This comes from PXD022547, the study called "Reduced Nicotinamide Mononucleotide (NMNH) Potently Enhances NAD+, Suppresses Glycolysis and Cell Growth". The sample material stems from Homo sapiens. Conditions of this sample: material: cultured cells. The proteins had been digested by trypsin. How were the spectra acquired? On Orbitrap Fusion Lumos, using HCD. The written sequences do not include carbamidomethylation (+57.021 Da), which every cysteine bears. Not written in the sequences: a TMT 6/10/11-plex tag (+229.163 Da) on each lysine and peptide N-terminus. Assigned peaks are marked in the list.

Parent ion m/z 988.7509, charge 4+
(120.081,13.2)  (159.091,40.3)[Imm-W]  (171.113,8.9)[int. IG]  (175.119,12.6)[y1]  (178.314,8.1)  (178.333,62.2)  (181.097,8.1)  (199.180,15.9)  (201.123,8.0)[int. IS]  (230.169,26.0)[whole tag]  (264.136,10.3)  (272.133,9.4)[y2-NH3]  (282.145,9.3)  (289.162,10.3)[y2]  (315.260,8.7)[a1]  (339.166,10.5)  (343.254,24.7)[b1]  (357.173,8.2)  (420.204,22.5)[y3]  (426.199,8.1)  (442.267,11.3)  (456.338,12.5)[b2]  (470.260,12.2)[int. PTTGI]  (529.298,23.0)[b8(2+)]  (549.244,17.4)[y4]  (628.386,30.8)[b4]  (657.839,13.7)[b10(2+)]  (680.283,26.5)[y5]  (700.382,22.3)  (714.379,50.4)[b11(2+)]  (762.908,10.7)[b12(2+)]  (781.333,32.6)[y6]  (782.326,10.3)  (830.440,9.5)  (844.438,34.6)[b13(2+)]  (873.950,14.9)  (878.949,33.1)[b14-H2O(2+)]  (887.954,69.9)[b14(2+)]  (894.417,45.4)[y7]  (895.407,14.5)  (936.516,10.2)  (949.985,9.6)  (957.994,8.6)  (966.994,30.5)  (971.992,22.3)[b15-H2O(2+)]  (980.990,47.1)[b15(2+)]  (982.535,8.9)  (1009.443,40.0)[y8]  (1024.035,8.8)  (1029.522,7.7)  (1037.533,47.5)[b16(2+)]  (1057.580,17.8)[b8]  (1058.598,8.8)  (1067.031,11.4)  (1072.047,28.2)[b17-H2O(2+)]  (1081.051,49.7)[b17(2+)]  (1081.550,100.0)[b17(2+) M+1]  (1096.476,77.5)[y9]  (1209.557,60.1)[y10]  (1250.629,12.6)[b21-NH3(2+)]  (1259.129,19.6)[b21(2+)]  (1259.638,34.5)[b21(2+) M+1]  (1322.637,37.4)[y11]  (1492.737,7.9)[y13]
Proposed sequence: IIGDGTRDPCLPYSWISPTTGIIISDLTMEMNR, 0.99
Modified residues: only the fixed ones
Molecular formula: C170[13C]4H280N43[15N]O54S3
Precursor mass error: -1.0 ppm
Share of listed intensity explained: 78%
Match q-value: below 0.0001
Measured neutral mass: 3950.974 Da